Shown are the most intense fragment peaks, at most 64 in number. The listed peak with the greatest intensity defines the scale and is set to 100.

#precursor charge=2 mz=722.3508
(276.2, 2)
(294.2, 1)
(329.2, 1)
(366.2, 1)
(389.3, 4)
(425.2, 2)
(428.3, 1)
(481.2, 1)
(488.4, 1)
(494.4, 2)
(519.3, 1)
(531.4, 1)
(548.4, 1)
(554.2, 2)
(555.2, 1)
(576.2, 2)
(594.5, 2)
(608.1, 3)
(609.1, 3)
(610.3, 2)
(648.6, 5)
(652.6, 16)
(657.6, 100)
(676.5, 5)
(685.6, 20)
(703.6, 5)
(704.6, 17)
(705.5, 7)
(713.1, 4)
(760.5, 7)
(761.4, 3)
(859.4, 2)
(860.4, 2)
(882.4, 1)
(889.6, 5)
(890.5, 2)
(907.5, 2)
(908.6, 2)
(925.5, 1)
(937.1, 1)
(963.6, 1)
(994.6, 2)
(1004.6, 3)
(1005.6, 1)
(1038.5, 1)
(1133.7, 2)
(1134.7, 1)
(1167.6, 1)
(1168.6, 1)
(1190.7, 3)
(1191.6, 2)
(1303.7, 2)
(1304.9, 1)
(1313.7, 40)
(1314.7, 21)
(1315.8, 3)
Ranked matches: no peptide assigned

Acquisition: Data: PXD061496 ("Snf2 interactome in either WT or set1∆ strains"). The sample derives from Saccharomyces cerevisiae. Recorded for this sample: material: Snf2-GFP affinity purification; extract: GFP nanobody pull-down, in-gel trypsin digest. Enzyme: trypsin. Instrument for these spectra: Orbitrap Fusion. Expect fragment mass errors of up to 0.5 m/z.